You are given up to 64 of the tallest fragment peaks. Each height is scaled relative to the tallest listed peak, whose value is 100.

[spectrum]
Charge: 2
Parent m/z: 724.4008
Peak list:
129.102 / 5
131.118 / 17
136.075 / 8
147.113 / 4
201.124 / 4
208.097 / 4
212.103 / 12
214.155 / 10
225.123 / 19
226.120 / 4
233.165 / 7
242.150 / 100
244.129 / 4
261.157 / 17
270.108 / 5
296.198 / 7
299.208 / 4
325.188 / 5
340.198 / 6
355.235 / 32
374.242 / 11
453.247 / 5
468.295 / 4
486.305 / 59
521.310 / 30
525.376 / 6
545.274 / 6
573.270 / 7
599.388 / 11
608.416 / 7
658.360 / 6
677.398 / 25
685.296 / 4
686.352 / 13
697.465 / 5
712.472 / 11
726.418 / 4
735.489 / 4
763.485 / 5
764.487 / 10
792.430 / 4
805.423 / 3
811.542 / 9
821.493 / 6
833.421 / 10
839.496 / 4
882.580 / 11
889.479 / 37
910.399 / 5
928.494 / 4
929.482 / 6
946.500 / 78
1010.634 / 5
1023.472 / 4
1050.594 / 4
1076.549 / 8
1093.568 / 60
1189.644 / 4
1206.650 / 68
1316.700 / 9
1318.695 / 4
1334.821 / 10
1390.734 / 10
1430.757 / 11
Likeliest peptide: IQLFGPDGVFLNK
How sure: 0.99
Precursor error: -0.0 ppm
Share of listed intensity explained: 61%
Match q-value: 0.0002
Observed mass: 1446.787 Da
Peak annotations: 147.113 y1 | 261.157 y2 | 374.242 y3 | 521.310 y4 | 677.398 y6 | 792.430 y7 | 889.479 y8 | 946.500 y9 | 1093.568 y10 | 1206.650 y11 | 242.150 b2 | 355.235 b3 | 129.102 y1-H2O | 244.129 y2-NH3 | 928.494 y9-H2O | 929.482 y9-NH3 | 1076.549 y10-NH3 | 1316.700 y12-H2O | 225.123 b2-NH3 | 214.155 a2 | 270.108 internal GPD

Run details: Taxonomy: Mus musculus. The sample: strain: EGFP-SSC cell line; material: spermatogonial stem cell lysate; treatment: H3S10ph peptide bait; time: 48 h differentiation co-culture; extract: biotin-streptavidin peptide pull-down, on-bead digest. enzyme=trypsin. Measured on Orbitrap Fusion Lumos. Fragment m/z values are singly charged equivalents where a charge could be assigned, and as recorded otherwise.